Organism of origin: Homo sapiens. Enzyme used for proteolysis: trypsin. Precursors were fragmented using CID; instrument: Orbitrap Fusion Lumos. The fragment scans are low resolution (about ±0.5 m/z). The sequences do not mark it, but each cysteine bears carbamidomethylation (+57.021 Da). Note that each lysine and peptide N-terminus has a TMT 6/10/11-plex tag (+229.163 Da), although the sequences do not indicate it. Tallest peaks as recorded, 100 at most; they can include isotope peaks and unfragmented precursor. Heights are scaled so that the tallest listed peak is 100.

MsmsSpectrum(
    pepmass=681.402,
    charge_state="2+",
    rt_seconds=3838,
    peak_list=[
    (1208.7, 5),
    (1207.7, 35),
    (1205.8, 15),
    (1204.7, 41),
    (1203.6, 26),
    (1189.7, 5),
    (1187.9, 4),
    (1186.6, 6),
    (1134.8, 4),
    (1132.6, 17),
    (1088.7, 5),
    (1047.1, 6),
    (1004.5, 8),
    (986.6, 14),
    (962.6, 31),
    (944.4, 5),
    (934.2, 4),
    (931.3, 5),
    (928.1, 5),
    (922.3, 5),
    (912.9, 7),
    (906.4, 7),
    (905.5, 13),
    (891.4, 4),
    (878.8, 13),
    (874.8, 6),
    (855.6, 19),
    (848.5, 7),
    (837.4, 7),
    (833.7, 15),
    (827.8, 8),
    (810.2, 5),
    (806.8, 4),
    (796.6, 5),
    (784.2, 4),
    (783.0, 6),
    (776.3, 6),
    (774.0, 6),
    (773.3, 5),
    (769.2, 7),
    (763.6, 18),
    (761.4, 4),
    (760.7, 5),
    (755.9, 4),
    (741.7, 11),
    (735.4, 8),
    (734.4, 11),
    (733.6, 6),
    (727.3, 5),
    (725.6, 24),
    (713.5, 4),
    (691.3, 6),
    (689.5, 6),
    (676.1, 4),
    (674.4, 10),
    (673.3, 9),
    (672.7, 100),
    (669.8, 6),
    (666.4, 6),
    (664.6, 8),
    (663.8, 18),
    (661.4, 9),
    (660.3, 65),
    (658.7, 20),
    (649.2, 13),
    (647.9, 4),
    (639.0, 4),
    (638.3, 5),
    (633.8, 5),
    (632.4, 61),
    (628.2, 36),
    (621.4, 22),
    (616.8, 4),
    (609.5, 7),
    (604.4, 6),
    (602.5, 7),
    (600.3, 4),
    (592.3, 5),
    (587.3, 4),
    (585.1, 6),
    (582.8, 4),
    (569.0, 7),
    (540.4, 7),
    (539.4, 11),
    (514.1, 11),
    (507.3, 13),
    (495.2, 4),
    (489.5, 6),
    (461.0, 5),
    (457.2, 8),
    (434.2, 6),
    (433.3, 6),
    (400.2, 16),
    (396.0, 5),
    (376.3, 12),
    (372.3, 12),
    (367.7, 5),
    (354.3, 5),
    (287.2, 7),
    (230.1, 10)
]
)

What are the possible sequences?
GLGGNLNMK
Probability correct: 99%
Also possible: n/a

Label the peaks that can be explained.
y_1: 376.3
y_2: 507.3
y_3: 621.4
y_4: 734.4
y_5: 848.5
y_6: 905.5
y_7: 962.6
b_1: 287.2
b_2: 400.2
b_7: 855.6
b_8: 986.6
y_3-NH3: 604.4
a_2: 372.3
a_6: 713.5
prec-H2O++: 672.7
y_6 13C: 906.4

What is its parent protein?
Cytoplasmic dynein 2 heavy chain 1 (DYNC2H1, Q8NCM8), residues 2195 to 2203.

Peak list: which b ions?
b1, b2, b7 and b8.

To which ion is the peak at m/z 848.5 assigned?
m/z: 848.5 | Ion: y_5 | Description: the last 5 residues (NLNMK), charge 1+

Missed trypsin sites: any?
No, none.